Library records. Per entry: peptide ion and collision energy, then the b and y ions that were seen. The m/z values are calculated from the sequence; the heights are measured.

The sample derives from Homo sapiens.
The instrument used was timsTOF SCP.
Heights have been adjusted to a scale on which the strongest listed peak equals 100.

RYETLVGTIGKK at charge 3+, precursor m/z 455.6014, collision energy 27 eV
332.229 35 y3
445.313 54 y4
546.361 70 y5
550.262 54 b4
603.382 32 y6
663.346 100 b5
702.451 49 y7
762.414 67 b6
819.436 18 b7
920.484 65 b8

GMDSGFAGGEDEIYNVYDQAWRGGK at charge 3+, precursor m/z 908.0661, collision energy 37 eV
304.096 52 b3
391.128 44 b4
448.150 100 b5
459.233 78 y8(2+)
540.765 57 y9(2+)
595.218 72 b6
603.336 68 y5
647.320 53 y11(2+)
666.255 70 b7
674.373 6 y6
723.277 60 b8
780.298 55 b9
785.394 63 y13(2+)
802.432 37 y7
907.429 97 y15(2+)
909.341 45 b10
1000.461 57 y17(2+)
1028.972 68 y18(2+)
1064.490 66 y19(2+)
1138.024 76 y20(2+)
1166.535 54 y21(2+)
1210.051 58 y22(2+)
1267.565 64 y23(2+)

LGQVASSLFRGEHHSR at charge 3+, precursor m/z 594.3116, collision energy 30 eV
299.171 32 b3
536.269 25 y4
613.313 36 y10(2+)
656.829 41 y11(2+)
692.347 100 y12(2+)
722.333 28 y6
741.882 60 y13(2+)
805.911 24 y14(2+)
834.422 49 y15(2+)

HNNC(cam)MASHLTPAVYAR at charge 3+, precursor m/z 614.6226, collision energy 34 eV
252.109 35 b2
263.595 61 b4(2+)
338.692 40 y6(2+)
408.150 48 b7(2+)
409.219 21 y3
476.679 46 b8(2+)
508.288 24 y4
514.288 10 y9(2+)
526.183 43 b4
533.221 36 b9(2+)
579.325 29 y5
583.745 36 b10(2+)
593.322 30 y11(2+)
657.223 39 b5
676.378 100 y6
728.260 37 b6
738.858 34 y13(2+)
777.425 46 y7
795.879 40 y14(2+)
815.292 19 b7
852.901 39 y15(2+)
890.509 7 y8
952.351 30 b8
1027.568 19 y9
1065.435 18 b9
1114.600 7 y10

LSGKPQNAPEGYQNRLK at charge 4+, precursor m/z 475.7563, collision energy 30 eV
363.201 42 b7(2+)
411.235 61 y6(2+)
416.298 75 y3
439.746 100 y7(2+)
504.267 49 y8(2+)
530.341 45 y4
552.793 66 y9(2+)
611.351 47 b6
645.333 53 y11(2+)
658.399 25 y5
709.363 46 y12(2+)
725.394 43 b7
757.889 42 y13(2+)
821.463 31 y6
850.447 44 y15(2+)
878.484 26 y7
1007.527 28 y8
1104.580 35 y9
1175.617 38 y10
1642.866 5 y14

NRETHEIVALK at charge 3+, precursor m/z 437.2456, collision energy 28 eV
319.654 88 b5(2+)
331.234 54 y3
384.175 89 b6(2+)
400.194 77 b3
405.248 82 y7(2+)
440.717 100 b7(2+)
490.251 90 b8(2+)
501.242 57 b4
525.770 60 b9(2+)
543.386 46 y5
638.300 26 b5
672.429 46 y6
767.343 58 b6
880.427 62 b7

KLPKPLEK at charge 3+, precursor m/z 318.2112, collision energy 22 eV
242.186 66 b2
276.155 60 y2
356.224 78 y6(2+)
389.239 84 y3
486.292 100 y4
614.387 71 y5
711.440 37 y6

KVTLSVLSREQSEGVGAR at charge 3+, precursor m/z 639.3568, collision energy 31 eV
329.218 62 b3
644.834 100 y12(2+)
675.342 23 y7
694.368 97 y13(2+)
729.402 91 b13(2+)
737.884 59 y14(2+)
794.426 88 y15(2+)
835.957 60 b16(2+)
844.950 64 y16(2+)
894.484 56 y17(2+)
932.443 48 y9
1288.660 25 y12